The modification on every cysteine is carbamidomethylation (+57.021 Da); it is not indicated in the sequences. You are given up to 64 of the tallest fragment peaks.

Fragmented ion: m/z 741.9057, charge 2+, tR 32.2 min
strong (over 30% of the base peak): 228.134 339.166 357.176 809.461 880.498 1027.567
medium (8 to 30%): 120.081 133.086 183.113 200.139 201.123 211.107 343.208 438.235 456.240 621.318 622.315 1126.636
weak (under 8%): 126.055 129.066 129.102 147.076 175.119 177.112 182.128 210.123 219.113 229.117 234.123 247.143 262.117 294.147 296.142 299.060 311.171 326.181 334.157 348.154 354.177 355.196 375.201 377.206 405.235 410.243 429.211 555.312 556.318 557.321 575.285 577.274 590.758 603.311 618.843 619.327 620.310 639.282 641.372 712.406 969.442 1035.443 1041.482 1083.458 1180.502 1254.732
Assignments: 809.46 y8+; 1027.57 y10+; 339.17 b3-H2O+; 880.50 y9+; 228.13 internal VQ; 357.18 b3+; 1126.64 y11+; 211.11 b2-H2O+; 343.21 y3+; 120.08 imm F; 438.24 b4-H2O+; 201.12 a2+; 200.14 internal VQ-CO; 456.24 b4+; 375.20 internal QVF; 175.12 y1+; 229.12 b2+; 405.24 y8++; 326.18 y3-NH3+; 603.31 b5+; 354.18 internal APAN; 641.37 y6+; 555.31 y11-NH3++; 247.14 internal VF; 712.41 y7+; 219.11 internal FA
Match: EVQVFAPANALPAR (confident, 99%)
Molecular formula: C67H107N19O19
Calculated mass: 1481.7991 Da
Explained intensity: 76%
Bonds covered: 9 of 13
Protein: Phosphoinositide-3-kinase-interacting protein 1 (PIK3IP1, Q96FE7)
Residues: 127-140
Organism: Homo sapiens
Order not shown by the fragments: E1-V2, N9-L11, P12-A13

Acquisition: The sample under study is from Homo sapiens. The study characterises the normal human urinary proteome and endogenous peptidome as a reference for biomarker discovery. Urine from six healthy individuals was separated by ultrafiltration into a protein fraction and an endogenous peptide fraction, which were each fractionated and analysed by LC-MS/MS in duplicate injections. The spectra were recorded with HCD fragmentation.